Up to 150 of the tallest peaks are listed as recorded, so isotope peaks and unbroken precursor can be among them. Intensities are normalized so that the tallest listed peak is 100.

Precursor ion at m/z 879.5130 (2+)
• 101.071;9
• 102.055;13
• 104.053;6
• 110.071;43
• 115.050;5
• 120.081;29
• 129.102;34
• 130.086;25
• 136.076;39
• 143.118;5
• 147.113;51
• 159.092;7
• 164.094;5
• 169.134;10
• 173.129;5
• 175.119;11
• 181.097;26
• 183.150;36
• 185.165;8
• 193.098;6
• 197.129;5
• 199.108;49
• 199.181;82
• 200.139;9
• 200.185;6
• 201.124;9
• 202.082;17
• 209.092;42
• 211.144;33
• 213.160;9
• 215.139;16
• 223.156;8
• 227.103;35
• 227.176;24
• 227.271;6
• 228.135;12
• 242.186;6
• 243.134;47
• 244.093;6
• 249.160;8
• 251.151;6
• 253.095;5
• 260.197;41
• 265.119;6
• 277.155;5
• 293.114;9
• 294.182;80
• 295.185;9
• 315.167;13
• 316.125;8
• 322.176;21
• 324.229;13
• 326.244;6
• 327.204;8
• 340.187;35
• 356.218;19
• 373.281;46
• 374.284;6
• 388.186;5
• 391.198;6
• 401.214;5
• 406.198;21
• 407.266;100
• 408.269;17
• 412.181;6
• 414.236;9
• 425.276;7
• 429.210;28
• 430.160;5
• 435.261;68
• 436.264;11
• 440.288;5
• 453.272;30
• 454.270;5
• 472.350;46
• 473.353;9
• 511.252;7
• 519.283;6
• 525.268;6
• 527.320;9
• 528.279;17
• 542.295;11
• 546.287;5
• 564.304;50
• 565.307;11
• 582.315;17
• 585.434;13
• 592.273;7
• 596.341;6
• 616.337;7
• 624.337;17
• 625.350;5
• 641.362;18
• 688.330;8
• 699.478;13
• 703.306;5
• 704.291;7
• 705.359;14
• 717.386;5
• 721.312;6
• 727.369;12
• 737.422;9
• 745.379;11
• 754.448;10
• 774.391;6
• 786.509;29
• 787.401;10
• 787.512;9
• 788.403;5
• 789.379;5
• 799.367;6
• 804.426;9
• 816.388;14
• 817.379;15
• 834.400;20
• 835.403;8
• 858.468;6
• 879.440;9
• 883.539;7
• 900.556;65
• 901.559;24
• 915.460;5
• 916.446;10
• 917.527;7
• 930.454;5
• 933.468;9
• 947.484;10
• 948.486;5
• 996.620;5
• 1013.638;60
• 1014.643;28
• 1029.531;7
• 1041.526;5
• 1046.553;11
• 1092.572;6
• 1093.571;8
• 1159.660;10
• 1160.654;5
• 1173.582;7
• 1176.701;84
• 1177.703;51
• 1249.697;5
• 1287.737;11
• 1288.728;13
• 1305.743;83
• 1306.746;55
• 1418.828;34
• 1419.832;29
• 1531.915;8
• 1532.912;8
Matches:
* EPIIEYLNSNIVLLK - 0.90
Calculated monoisotopic mass: 1756.9975 Da; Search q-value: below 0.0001; Neutral mass: 1757.011 Da
Ion assignments:
  147.113 y1
  260.197 y2
  373.281 y3
  472.350 y4
  585.434 y5
  699.478 y6
  786.509 y7
  900.556 y8
  1013.638 y9
  1176.701 y10
  1305.743 y11
  1418.828 y12
  1531.915 y13
  227.103 b2
  340.187 b3
  453.272 b4
  582.315 b5
  745.379 b6
  858.468 b7
  1173.582 b10
  129.102 y1-H2O
  130.086 y1-NH3
  242.186 y2-H2O
  1287.737 y11-H2O
  1288.728 y11-NH3
  209.092 b2-H2O
  322.176 b3-H2O
  435.261 b4-H2O
  564.304 b5-H2O
  727.369 b6-H2O
  1041.526 b9-H2O
  102.055 a1
  199.108 a2
  425.276 a4
  717.386 a6
  183.150 PI-CO internal
  185.165 IV-CO internal
  199.181 II-CO internal
  200.139 LN-CO internal
  202.082 NS internal
  211.144 PI internal
  213.160 IV internal
  215.139 IE-CO internal
  227.176 II internal
  228.135 LN internal
  243.134 IE internal
  249.160 YL-CO internal
  265.119 EY-CO internal
  277.155 YL internal
  293.114 EY internal
  315.167 LNS internal
  316.125 NSN internal
  324.229 PII internal
  326.244 IVL internal
  327.204 NIV internal
  356.218 IIE internal
  388.186 IEY-H2O internal
  391.198 YLN internal
  406.198 IEY internal
  414.236 SNIV internal
  429.210 LNSN internal
  440.288 NIVL internal
  519.283 IIEY internal
  616.337 PIIEY internal
  136.076 imm. Y
  200.185 II-CO internal isotope
  374.284 y3 isotope
  436.264 b4-H2O isotope
  473.353 y4 isotope
  565.307 b5-H2O isotope
  787.512 y7 isotope
  901.559 y8 isotope
  1014.643 y9 isotope
  1177.703 y10 isotope
  1306.746 y11 isotope
  1419.832 y12 isotope
  1532.912 y13 isotope

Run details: The proteins were cleaved with trypsin. The fragments were produced by HCD.